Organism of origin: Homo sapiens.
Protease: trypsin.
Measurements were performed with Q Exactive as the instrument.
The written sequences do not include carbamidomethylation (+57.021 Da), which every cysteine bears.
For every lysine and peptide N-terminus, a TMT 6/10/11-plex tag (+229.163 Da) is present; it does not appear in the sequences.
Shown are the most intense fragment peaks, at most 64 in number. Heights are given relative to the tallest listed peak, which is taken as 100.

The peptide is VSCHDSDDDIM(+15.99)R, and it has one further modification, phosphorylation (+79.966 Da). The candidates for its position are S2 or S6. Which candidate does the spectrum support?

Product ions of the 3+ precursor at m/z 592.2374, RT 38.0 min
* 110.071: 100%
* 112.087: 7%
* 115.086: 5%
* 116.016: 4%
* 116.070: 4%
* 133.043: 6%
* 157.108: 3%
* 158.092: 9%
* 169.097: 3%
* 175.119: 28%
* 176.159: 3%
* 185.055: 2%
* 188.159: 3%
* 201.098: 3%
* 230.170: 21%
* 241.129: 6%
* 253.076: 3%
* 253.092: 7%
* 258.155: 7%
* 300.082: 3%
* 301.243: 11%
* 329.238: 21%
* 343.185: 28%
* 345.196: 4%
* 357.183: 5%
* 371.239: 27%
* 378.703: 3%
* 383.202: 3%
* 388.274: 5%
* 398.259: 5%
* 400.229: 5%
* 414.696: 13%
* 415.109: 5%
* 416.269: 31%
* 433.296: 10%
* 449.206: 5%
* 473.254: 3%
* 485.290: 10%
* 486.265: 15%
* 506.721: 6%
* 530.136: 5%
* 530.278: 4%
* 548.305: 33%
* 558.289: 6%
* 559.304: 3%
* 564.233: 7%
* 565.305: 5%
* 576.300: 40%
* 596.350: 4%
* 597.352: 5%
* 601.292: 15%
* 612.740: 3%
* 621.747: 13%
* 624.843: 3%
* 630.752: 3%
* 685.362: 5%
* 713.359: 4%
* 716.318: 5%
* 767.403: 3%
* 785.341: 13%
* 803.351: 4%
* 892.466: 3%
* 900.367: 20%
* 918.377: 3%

Placement on S6 fits b5^2+ at 414.696, b2 at 416.269 and b3 at 576.300; placement on S2 does not. The modification is located at S6, i.e. VSCHDS(+79.97)DDDIM(+15.99)R.

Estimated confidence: 99%
Fragment annotation:
110.071,imm(H)
112.087,imm(R-NH3)
133.043,imm(C(cam))
157.108,y1-H2O
158.092,y1-NH3
175.119,y1
230.170,intact tag
253.092,internal HD
258.155,y2-CH4SO
301.243,a1
329.238,b1
357.183,b4^2+
371.239,y3-CH4SO
388.274,a2
398.259,b2-H2O
414.696,b5^2+
416.269,b2
449.206,b6-H3PO4^2+
486.265,y4-CH4SO
506.721,b7-H3PO4^2+
548.305,a3
558.289,b3-H2O
564.233,b8-H3PO4^2+
576.300,b3
601.292,y5-CH4SO
621.747,b9-H3PO4^2+
685.362,a4
713.359,b4
716.318,y6-CH4SO